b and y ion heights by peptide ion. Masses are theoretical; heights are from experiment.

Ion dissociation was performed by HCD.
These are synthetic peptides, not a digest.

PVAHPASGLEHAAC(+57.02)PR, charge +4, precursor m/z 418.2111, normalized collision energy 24
175.119 16 y1+
197.128 30 b2+
203.116 45 b4++
251.642 38 b5++
268.166 18 b3+
272.172 32 y2+
287.161 86 b6++
330.677 12 b7++
356.171 102 y6++
359.188 25 b8++
366.189 247 b11+++
389.868 138 b12+++
405.224 259 b4+
413.547 39 b13+++
415.730 25 b9++
420.693 10 y7++
422.540 999 y12+++
432.202 55 y3+
468.226 64 y13+++
477.235 13 y8++
480.251 106 b10++
491.905 155 y14+++
503.239 200 y4+
505.745 48 y9++
524.928 309 y15+++
548.780 23 b11++
549.261 353 y10++
574.277 187 y5+
584.780 117 y11++
633.306 262 y12++
711.336 24 y6+
717.368 8 b8+
830.452 17 b9+

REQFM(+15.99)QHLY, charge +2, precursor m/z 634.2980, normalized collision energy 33
182.081 46 y1+
281.143 6 b4++
286.151 26 b2+
295.165 134 y2+
354.660 91 b5++
414.210 80 b3+
418.690 23 b6++
432.224 132 y3+
487.219 999 b7++
543.761 281 b8++
560.283 21 y4+
561.278 171 b4+
707.318 15 y5+
708.313 248 b5+
836.372 596 b6+
854.387 14 y6+
973.431 214 b7+

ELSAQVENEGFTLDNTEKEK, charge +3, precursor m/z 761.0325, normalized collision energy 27
147.113 62 y1+
243.134 244 b2+
641.320 84 y11++
762.862 180 y13++
827.384 671 y14++
863.411 93 y7+
876.918 999 y15++
940.947 430 y16++
976.466 404 y17++
976.495 404 y8+
1019.982 882 y18++
1077.542 123 y9+
1281.632 87 y11+

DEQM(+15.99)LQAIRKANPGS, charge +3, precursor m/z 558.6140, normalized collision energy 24
106.050 45 y1+
245.077 418 b2+
260.124 80 y3+
365.204 28 y7++
373.135 120 b3+
421.746 30 y8++
457.264 218 y9++
520.171 102 b4+
521.294 288 y10++
577.836 401 y11++
633.255 34 b5+
651.353 698 y12++
707.859 76 b12++
715.383 999 y13++
729.400 15 y7+
761.313 23 b6+
784.896 292 b14++

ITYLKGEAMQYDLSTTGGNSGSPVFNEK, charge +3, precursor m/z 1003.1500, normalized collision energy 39
147.113 252 y1+
215.139 392 b2+
276.155 341 y2+
367.198 50 y6++
378.202 410 b3+
390.198 751 y3+
491.286 143 b4+
537.267 999 y4+
568.294 41 b10++
636.335 61 y5+
647.307 44 y13++
676.403 82 b6+
733.388 882 y6+
741.347 44 y15++
805.445 91 b7+
820.420 109 y7+
876.483 211 b8+
877.441 232 y8+
964.473 119 y9+
965.467 105 b18++
1007.523 128 b9+
1022.488 35 b19++
1078.516 47 y10+
1135.582 128 b10+
1192.559 132 y12+
1293.607 69 y13+

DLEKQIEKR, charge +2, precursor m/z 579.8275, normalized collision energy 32
175.119 506 y1+
229.118 516 b2+
303.214 826 y2+
337.203 19 y5++
358.161 151 b3+
401.251 623 y6++
432.257 282 y3+
465.772 559 y7++
486.256 61 b4+
522.314 591 y8++
545.341 563 y4+
614.314 176 b5+
673.399 999 y5+
727.398 80 b6+
801.494 557 y6+
856.441 106 b7+
930.537 359 y7+
984.536 37 b8+